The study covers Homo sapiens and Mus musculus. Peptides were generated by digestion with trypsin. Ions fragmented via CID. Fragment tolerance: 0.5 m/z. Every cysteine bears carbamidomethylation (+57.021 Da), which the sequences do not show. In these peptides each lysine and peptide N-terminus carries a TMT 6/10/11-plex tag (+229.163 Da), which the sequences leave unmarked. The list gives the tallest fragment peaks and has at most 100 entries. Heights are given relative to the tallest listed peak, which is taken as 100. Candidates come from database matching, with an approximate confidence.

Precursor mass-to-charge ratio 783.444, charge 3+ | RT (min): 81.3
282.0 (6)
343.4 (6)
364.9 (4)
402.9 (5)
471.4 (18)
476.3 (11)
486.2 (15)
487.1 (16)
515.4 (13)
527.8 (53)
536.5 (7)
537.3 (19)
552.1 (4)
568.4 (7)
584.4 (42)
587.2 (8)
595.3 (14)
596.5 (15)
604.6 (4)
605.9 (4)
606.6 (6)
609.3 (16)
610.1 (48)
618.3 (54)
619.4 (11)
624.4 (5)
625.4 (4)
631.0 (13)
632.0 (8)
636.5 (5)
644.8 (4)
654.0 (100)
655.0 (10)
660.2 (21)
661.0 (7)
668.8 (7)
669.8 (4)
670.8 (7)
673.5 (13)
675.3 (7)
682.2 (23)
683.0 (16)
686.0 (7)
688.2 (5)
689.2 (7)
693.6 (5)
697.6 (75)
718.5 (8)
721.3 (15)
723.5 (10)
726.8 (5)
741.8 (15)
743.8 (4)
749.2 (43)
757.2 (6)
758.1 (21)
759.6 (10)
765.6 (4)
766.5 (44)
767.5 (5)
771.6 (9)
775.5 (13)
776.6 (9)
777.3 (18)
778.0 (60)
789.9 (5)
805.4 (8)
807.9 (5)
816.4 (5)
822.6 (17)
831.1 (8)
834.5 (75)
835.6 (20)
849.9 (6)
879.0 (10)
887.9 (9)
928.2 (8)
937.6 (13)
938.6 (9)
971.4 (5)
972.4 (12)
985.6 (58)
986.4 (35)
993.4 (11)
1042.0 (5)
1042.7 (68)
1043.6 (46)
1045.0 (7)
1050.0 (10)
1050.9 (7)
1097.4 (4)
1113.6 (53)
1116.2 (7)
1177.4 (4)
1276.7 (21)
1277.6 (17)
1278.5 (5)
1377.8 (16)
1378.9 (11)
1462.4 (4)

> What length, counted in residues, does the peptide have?
It has 20 residues.

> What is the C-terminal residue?
Arginine, written R.

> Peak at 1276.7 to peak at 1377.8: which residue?
gap=101.1; residue=threonine (T); residue mass=101.0

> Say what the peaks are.
654.0 b10^2+
834.5 b6
1042.7 y10
985.6 y9
618.3 b9^2+
1113.6 y11
610.1 y17^3+
1043.6 y10 iso1
986.4 y9 iso1
682.2 b11^2+
758.1 y14^2+
1276.7 y12
835.6 b6 iso1
1277.6 y12 iso1
1377.8 y13
721.3 b5
486.2 b7^2+
673.5 b11-H2O^2+
1378.9 y13 iso1
476.3 y4
887.9 b15^2+
928.2 b16-H2O^2+
831.1 b14^2+
971.4 b7

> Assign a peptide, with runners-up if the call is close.
  YGASLLHTYAGPSLLVLSTR: 98%